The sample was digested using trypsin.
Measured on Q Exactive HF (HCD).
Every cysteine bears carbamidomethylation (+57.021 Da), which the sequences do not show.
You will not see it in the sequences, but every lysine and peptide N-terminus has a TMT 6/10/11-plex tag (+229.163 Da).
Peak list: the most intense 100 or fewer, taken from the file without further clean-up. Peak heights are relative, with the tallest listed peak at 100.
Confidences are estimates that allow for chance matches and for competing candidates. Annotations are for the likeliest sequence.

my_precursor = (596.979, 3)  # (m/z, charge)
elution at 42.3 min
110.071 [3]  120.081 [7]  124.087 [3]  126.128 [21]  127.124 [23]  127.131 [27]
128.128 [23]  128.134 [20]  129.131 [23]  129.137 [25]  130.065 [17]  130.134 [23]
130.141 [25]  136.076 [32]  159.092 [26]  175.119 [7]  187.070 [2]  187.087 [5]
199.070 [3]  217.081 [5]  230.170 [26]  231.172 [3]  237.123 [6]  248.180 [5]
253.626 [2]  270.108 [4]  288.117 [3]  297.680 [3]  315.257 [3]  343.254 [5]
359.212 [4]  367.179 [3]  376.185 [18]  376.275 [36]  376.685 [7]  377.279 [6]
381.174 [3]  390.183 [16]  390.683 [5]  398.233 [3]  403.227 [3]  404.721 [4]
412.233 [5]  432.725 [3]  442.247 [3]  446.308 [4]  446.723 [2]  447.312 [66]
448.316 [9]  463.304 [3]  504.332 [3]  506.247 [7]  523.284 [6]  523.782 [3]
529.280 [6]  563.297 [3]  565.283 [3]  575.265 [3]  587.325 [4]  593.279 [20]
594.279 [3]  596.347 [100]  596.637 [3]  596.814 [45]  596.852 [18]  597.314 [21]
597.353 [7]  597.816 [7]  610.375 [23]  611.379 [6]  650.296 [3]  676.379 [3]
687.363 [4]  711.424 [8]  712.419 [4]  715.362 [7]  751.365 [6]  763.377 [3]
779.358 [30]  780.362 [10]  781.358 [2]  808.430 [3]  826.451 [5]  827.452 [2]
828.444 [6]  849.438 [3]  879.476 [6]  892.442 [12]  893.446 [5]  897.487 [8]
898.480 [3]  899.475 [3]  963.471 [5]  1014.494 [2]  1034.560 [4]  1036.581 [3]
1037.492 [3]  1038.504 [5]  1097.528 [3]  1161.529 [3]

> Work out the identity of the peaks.
376.275 [y1 +K]; 447.312 [y2 +A]; 610.375 [y3 +Y]; 711.424 [y4 +T]; 826.451 [y5 +D]; 897.487 [y6 +A]; 359.212 [b1 +E]; 506.247 [b2 +M[Oxidation]]; 593.279 [b3 +S]; 779.358 [b4 +W]; 892.442 [b5 +I]; 963.471 [b6 +A]; 404.721 [y5-H2O^2]; 879.476 [y6-H2O]; 442.247 [b2-CH4SO]; 529.280 [b3-CH4SO]; 575.265 [b3-H2O]; 715.362 [b4-CH4SO]; 828.444 [b5-CH4SO]; 899.475 [b6-CH4SO]; 565.283 [a3]; 751.365 [a4]; 187.070 [int AD]; 199.070 [int DT-H2O]; 217.081 [int DT]; 270.108 [int ADT-H2O]; 288.117 [int ADT]; 136.076 [imm Y]; 159.092 [imm W]; 230.170 [cleaved tag]; 126.128 [tag reporter]; 127.124 [tag reporter]; 127.131 [tag reporter]; 128.128 [tag reporter]; 128.134 [tag reporter]; 129.131 [tag reporter]; 129.137 [tag reporter]; 130.134 [tag reporter]; 130.141 [tag reporter]; 231.172 [cleaved tag M+1]; 377.279 [y1 M+1]; 448.316 [y2 M+1]; 594.279 [b3 M+1]; 611.379 [y3 M+1]; 780.362 [b4 M+1]; 827.452 [y5 M+1]; 893.446 [b5 M+1]

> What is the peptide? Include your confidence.
EM[Oxidation]SWIADTYAK, almost certain

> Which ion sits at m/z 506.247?
The signal at m/z 506.247 is annotated b2: the first 2 residues (EM), charge 1+.

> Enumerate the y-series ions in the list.
y1, y2, y3, y4, y5 and y6.

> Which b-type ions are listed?
b1, b2, b3, b4, b5 and b6.